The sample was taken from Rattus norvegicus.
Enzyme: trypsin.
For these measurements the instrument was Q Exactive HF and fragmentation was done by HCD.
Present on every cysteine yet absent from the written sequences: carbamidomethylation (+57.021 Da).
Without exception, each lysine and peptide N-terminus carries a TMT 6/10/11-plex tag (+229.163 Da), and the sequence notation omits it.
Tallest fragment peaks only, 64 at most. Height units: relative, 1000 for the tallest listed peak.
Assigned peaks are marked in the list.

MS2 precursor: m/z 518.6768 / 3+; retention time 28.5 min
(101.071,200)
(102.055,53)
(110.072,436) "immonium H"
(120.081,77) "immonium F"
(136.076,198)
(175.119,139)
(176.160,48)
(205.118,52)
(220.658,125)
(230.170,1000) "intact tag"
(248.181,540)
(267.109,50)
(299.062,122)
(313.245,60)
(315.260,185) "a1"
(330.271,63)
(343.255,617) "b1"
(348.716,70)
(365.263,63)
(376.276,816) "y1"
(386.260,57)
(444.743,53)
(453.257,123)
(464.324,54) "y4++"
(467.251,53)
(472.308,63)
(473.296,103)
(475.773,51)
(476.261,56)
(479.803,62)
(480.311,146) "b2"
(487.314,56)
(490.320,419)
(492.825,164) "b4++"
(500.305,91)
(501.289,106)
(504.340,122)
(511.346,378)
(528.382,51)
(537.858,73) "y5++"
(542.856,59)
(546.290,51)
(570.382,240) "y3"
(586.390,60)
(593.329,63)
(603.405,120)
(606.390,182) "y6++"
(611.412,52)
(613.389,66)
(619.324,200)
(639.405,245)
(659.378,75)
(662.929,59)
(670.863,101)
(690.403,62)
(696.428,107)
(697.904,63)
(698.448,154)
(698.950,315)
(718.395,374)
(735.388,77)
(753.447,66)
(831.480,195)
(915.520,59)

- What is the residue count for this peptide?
  A total of 7 residues.

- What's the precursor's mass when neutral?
  1553.009 Da [(m/z − 1.00728) × 3].

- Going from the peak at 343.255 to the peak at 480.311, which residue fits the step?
  For a gap of 137.056, the match is histidine (H), with residue mass 137.059.

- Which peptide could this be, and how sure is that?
  1. IHFKPPK (confident)

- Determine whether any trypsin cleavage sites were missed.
  There are none.

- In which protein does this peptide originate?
  Protein MIX23 (Mix23, A0A8I5ZWL7), residues 136 to 142.

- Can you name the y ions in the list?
  y1, y3, y4, y5 and y6.

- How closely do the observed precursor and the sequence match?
  Since the calculated m/z is 518.6760, the error works out to +1.5 ppm.